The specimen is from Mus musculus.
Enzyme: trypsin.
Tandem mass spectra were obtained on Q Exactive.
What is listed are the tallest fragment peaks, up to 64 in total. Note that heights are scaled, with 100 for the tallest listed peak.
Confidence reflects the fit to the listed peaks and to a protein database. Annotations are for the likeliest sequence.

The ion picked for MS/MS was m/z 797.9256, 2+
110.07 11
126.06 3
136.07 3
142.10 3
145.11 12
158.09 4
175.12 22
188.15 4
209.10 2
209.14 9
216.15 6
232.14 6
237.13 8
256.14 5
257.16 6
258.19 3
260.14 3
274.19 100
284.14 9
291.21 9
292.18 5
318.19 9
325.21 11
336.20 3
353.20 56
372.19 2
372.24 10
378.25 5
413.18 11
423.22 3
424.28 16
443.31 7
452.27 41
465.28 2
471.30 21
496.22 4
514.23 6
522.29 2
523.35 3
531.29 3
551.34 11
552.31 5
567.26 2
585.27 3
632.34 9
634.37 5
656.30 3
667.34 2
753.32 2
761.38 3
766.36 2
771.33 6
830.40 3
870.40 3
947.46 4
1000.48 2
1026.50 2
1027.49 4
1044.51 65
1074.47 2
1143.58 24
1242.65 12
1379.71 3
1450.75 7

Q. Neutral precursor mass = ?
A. 1593.837 Da, found by subtracting 1.00728 from the m/z and multiplying the difference by 2.

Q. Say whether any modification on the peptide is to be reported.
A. Yes; an iTRAQ 4-plex tag on the N-terminus.

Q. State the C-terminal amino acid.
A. Arginine, symbol R.

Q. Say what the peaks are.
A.
| m/z | ion |
|---|---|
| 110.07 | imm. H |
| 145.11 | cleaved tag |
| 158.09 | y1-NH3 |
| 175.12 | y1 |
| 188.15 | a1 |
| 209.14 | int HV-CO |
| 216.15 | b1 |
| 237.13 | int HV |
| 256.14 | int PW-CO |
| 257.16 | y2-NH3 |
| 274.19 | y2 |
| 284.14 | int PW |
| 325.21 | a2 |
| 336.20 | int HVV |
| 353.20 | b2 |
| 372.19 | y3-NH3 |
| 413.18 | int PWE |
| 424.28 | a3 |
| 452.27 | b3 |
| 514.23 | int PWET |
| 523.35 | a4 |
| 531.29 | y5 |
| 551.34 | b4 |
| 585.27 | int PWETA |
| 632.34 | y6 |
| 656.30 | int PWETAA |
| 761.38 | y7 |
| 947.46 | y8 |
| 1026.50 | y9-H2O |
| 1027.49 | y9-NH3 |
| 1044.51 | y9 |
| 1143.58 | y10 |
| 1242.65 | y11 |
| 1379.71 | y12 |

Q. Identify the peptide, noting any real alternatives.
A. {"[iTRAQ4plex]-AHVVPWETAADVR": 0.99}

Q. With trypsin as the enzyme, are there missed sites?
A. There are none.

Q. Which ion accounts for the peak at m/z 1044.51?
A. Identity of m/z 1044.51: y9 - the last 9 residues (PWETAADVR), charge 1+.

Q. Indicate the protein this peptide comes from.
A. Phosphoethanolamine/phosphocholine phosphatase (Phospho1, Q8R2H9), residues 245 to 257.